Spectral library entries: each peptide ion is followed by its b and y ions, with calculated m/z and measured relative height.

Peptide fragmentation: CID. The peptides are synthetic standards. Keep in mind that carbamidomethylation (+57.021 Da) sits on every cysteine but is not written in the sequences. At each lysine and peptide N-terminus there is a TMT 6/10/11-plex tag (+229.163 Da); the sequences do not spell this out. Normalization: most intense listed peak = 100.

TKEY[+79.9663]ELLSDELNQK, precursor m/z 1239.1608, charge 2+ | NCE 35
376.276  12 <y1>
504.334  9 <y2>
618.377  13 <y3>
688.476  12 <b2>
708.383  2 <b7 2+>
731.461  18 <y4>
751.899  1 <b8 2+>
809.412  2 <b9 2+>
817.518  16 <b3>
830.905  4 <y11 2+>
860.504  82 <y5>
873.934  2 <b10 2+>
930.476  4 <b11 2+>
975.531  18 <y6>
987.497  4 <b12 2+>
1051.527  5 <b13 2+>
1060.548  6 <b4>
1062.563  35 <y7>
1074.056  12 <y13 2+>
1175.647  100 <y8>
1288.731  18 <y9>
1302.675  15 <b6>
1415.759  27 <b7>
1417.774  7 <y10>
1502.791  3 <b8>
1617.818  56 <b9>
1660.803  7 <y11>
1746.860  9 <b10>
1789.846  3 <y12>
1859.944  8 <b11>
1973.987  7 <b12>

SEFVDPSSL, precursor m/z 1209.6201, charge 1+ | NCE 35
446.245  5 <b2>
593.313  9 <b3>
692.382  11 <b4>
807.409  100 <b5>
991.493  3 <b7>
1078.525  4 <b8>

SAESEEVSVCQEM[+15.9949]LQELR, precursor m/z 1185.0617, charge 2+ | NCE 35
388.239  3 <b2>
417.246  3 <y3>
517.282  35 <b3>
545.304  13 <y4>
604.314  13 <b4>
658.388  6 <y5>
733.357  32 <b5>
805.424  13 <y6>
862.399  81 <b6>
883.408  3 <y14 2+>
926.924  3 <y15 2+>
934.466  10 <y7>
961.468  100 <b7>
991.446  6 <y16 2+>
1048.500  32 <b8>
1062.525  13 <y8>
1147.568  29 <b9>
1222.555  29 <y9>
1307.599  16 <b10>
1321.624  19 <y10>
1408.656  74 <y11>
1435.657  10 <b11>
1507.724  29 <y12>
1564.700  29 <b12>
1636.767  16 <y13>
1711.735  6 <b13>
1765.810  10 <y14>
1824.819  6 <b14>
1852.842  13 <y15>
1952.878  6 <b15>

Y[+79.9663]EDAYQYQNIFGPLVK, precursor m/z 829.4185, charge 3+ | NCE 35
343.244  17 <y4 2+>
376.276  57 <y1>
445.289  17 <y6 2+>
473.200  7 <b1>
475.344  17 <y2>
501.831  3 <y7 2+>
558.853  3 <y8 2+>
588.428  3 <y3>
602.242  3 <b2>
622.882  3 <y9 2+>
685.481  67 <y4>
704.414  10 <y10 2+>
717.269  10 <b3>
742.502  100 <y5>
768.443  10 <y11 2+>
788.307  27 <b4>
885.493  3 <y13 2+>
889.571  93 <y6>
951.370  17 <b5>
1002.655  7 <y7>
1007.528  13 <y15 2+>
1079.428  17 <b6>
1116.698  7 <y8>
1242.492  7 <b7>
1370.550  7 <b8>
1484.593  3 <b9>
1597.677  7 <b10>
1744.746  3 <b11>
1801.767  3 <b12>

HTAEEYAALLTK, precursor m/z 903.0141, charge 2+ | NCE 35
367.229  45 <b1>
376.276  93 <y1>
423.287  1 <y6 2+>
468.277  27 <b2>
477.323  87 <y2>
480.735  13 <b6 2+>
504.818  1 <y7 2+>
516.253  12 <b7 2+>
539.314  31 <b3>
551.772  9 <b8 2+>
590.407  89 <y3>
608.314  2 <b9 2+>
668.357  73 <b4>
669.379  14 <y10 2+>
703.492  72 <y4>
715.380  2 <b11 2+>
774.529  82 <y5>
797.399  94 <b5>
845.566  79 <y6>
960.462  67 <b6>
1008.629  93 <y7>
1031.500  75 <b7>
1102.537  100 <b8>
1137.672  65 <y8>
1215.621  87 <b9>
1266.714  48 <y9>
1328.705  47 <b10>
1337.751  56 <y10>
1429.752  13 <b11>
1438.799  82 <y11>

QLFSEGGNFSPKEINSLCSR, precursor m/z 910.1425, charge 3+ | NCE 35
358.229  31 <b1>
422.182  6 <y3>
471.313  31 <b2>
618.381  38 <b3>
622.298  19 <y5>
705.413  19 <b4>
716.893  81 <y10 2+>
736.341  25 <y6>
760.409  38 <y11 2+>
833.943  19 <y12 2+>
834.456  56 <b5>
849.425  38 <y7>
875.980  25 <b12 2+>
891.477  25 <b6>
940.501  31 <b13 2+>
948.499  100 <b7>
978.467  19 <y8>
997.043  25 <b14 2+>
1012.507  19 <y16 2+>
1054.065  19 <b15 2+>
1056.023  50 <y17 2+>
1062.542  31 <b8>
1097.581  12 <b16 2+>
1129.557  56 <y18 2+>
1154.123  6 <b17 2+>
1186.099  69 <y19 2+>
1209.610  19 <b9>
1234.138  6 <b18 2+>
1277.654  50 <b19 2+>
1296.642  19 <b10>
1432.778  25 <y10>
1519.810  6 <y11>

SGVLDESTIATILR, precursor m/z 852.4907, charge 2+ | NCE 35
288.203  1 <y2>
317.202  7 <b1>
374.224  13 <b2>
401.287  2 <y3>
473.292  30 <b3>
502.335  5 <y4>
573.372  8 <y5>
586.376  19 <b4>
686.456  6 <y6>
701.403  100 <b5>
787.504  6 <y7>
830.446  45 <b6>
874.536  23 <y8>
917.478  5 <b7>
1003.578  90 <y9>
1018.525  13 <b8>
1118.605  26 <y10>
1131.609  11 <b9>
1202.647  13 <b10>
1231.689  34 <y11>
1303.694  7 <b11>
1330.758  4 <y12>
1387.779  15 <y13>
1416.778  3 <b12>
1529.862  11 <b13>

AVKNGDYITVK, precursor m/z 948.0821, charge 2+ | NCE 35
301.207  3 <b1>
376.276  34 <y1>
400.276  5 <b2>
475.344  17 <y2>
522.316  11 <b6 2+>
576.392  28 <y3>
603.848  6 <b7 2+>
660.390  6 <b8 2+>
689.476  10 <y4>
710.914  11 <b9 2+>
748.448  13 <y9 2+>
757.534  17 <b3>
760.448  9 <b10 2+>
797.982  24 <y10 2+>
852.539  92 <y5>
871.577  22 <b4>
928.598  4 <b5>
967.566  3 <y6>
1024.588  12 <y7>
1043.625  100 <b6>
1138.631  18 <y8>
1206.688  14 <b7>
1319.772  23 <b8>
1420.820  13 <b9>
1495.888  8 <y9>
1519.888  17 <b10>
1594.957  5 <y10>

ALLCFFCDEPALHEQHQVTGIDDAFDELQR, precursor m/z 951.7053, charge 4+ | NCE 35
301.207  3 <b1>
303.178  2 <y2>
414.291  7 <b2>
416.262  7 <y3>
527.375  22 <b3>
545.304  25 <y4>
624.634  2 <y16 3+>
667.648  2 <y17 3+>
690.326  3 <y12 2+>
739.860  25 <y13 2+>
751.029  2 <y19 3+>
774.708  3 <y20 3+>
803.889  10 <y14 2+>
807.400  85 <y6>
834.474  50 <b5>
872.418  13 <y15 2+>
878.437  42 <y7>
888.416  7 <y23 3+>
902.442  15 <b13 2+>
936.448  7 <y16 2+>
941.759  3 <y24 3+>
966.963  23 <b14 2+>
976.128  3 <b23 3+>
981.543  35 <b6>
990.782  2 <y25 3+>
993.464  47 <y8>
1030.992  17 <b15 2+>
1039.805  12 <y26 3+>
1069.499  22 <y18 2+>
1087.172  10 <b26 3+>
1099.522  3 <b16 2+>
1108.491  82 <y9>
1126.041  5 <y19 2+>
1130.187  2 <b27 3+>
1130.843  28 <y28 3+>
1141.574  13 <b7>
1161.559  10 <y20 2+>
1163.551  13 <b17 2+>
1168.538  12 <y29 3+>
1210.085  100 <y21 2+>
1213.085  25 <b18 2+>
1221.575  20 <y10>
1256.600  43 <b8>
1263.609  5 <b19 2+>
1274.607  10 <y22 2+>
1278.596  52 <y11>
1292.120  5 <b20 2+>
1332.120  33 <y23 2+>
1348.662  5 <b21 2+>
1379.644  70 <y12>
1385.643  35 <b9>
1412.136  25 <y24 2+>
1478.712  22 <y13>
1485.670  12 <y25 2+>
1553.733  3 <b11>
1559.204  3 <y26 2+>
1606.771  2 <y14>
1666.817  5 <b12>

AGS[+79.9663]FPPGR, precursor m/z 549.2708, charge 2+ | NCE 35
175.119  13 <y1>
232.140  2 <y2>
287.161  3 <y5 2+>
301.207  8 <b1>
329.193  7 <y3>
358.229  7 <b2>
370.660  6 <y6 2+>
399.171  6 <y7 2+>
426.246  100 <y4>
525.227  27 <b3>
573.314  81 <y5>
672.296  6 <b4>
740.313  3 <y6>
769.348  3 <b5>
797.334  8 <y7>
866.401  2 <b6>
923.423  14 <b7>